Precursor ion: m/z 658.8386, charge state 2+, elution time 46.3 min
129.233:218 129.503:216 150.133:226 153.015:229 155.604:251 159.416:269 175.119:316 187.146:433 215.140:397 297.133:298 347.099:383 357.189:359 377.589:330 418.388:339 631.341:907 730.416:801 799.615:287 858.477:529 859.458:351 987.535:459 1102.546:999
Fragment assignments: 175.119 is y1 +R, 631.341 is y5, 730.416 is y6 +V, 858.477 is y7 +Q, 1102.546 is y9 +DE, 215.140 is b2 +LT, 357.189 is y6-NH3^2, 187.146 is a2
Call: LTDEQVDDIIR (prob. 99%)
Monoisotopic mass: 1315.6620 Da
Precursor mass error: +0.5 ppm
Bond coverage: 5 of 10
Taxon: Mytilus edulis
Order taken from the database: L1-T2, D3-E4, D7-I10

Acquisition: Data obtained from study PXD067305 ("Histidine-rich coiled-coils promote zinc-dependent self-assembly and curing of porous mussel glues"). The sample material stems from Mytilus edulis. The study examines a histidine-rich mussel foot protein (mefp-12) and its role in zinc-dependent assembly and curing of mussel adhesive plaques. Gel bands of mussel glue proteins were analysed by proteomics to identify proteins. Proteolysis was carried out with trypsin. The instrument was Orbitrap Fusion.